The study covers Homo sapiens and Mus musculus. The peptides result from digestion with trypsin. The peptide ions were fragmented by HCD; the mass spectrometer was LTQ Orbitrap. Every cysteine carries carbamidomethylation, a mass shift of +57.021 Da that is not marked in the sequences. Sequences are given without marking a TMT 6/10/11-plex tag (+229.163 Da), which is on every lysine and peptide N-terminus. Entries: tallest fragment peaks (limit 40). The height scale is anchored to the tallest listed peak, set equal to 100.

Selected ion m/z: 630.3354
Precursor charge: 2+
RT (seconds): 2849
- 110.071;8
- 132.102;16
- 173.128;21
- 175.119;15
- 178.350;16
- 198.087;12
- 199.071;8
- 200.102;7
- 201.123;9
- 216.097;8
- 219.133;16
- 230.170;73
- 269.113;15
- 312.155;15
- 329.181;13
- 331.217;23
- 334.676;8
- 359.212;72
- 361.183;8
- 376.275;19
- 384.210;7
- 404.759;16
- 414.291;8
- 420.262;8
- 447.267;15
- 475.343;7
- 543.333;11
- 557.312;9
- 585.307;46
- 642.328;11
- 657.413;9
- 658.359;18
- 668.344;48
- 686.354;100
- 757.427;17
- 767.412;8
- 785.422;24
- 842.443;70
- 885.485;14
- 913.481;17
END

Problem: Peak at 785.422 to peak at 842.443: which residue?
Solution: Delta = 57.021; match: glycine (G) (residue mass 57.021).

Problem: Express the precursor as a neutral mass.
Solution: The neutral mass is 1258.656 Da, from (m/z − 1.00728) × 2.

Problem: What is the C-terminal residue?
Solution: L/I, leucine or isoleucine.

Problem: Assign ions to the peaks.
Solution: 686.354 = b4; 230.170 = tag ion; 359.212 = b1; 842.443 = b6; 668.344 = b4-H2O; 585.307 = b3; 785.422 = b5; 331.217 = a1; 658.359 = a4; 913.481 = b7; 757.427 = a5; 132.102 = y1; 219.133 = y2; 885.485 = a7; 329.181 = y3-H2O; 198.087 = QS-H2O internal; 201.123 = y2-H2O; 557.312 = a3; 216.097 = QS internal; 767.412 = b5-H2O; 200.102 = AQ internal

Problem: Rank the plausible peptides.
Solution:
  EPETVGAQSI, probability 0.99

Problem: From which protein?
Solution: Pericentriolar material 1 protein (PCM1, Q15154, Homo sapiens), residues 2015 to 2024 (not unique: other genes encoding it, 1).

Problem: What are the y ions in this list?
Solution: y1 and y2.